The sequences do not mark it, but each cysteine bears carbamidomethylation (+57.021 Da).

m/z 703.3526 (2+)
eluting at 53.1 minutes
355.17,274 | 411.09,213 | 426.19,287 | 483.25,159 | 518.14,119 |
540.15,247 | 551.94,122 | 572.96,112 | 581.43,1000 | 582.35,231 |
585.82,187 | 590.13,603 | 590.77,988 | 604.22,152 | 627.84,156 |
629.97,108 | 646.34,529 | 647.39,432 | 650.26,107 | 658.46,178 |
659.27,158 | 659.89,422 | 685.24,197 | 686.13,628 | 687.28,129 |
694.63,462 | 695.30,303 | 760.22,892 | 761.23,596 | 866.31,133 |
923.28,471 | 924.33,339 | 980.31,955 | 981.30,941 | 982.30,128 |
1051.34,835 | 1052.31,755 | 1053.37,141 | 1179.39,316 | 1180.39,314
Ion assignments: y3 = 411.09, y4 = 540.15, y6 = 760.22, y7 = 923.28, y8 = 980.31, y9 = 1051.34, y10 = 1179.39, y10^2 = 590.13, b3 = 355.17, b4 = 426.19, b5 = 483.25, b6 = 646.34, b8 = 866.31, b7-H2O or y5-H2O = 685.24, y7 iso1 = 924.33
Suggested sequence: LLQAGYGYETYK 99%
Molecular formula: C66H96N14O20
Intensity explained: 42%
Protein match: Poly(A) polymerase I (pcnB, P0ABF3)
Position in protein: 253-264
Species: Escherichia coli
Order taken from the database: G7-Y8, T10-K12

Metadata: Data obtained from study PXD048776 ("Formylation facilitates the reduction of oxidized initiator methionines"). Sample: Escherichia coli. Sample details: method: C18 nanoLC, Orbitrap Fusion Lumos, positive mode, DDA CID. Peptides were generated by digestion with trypsin. Fragmentation type: CID. Fragment tolerance: 0.5 m/z.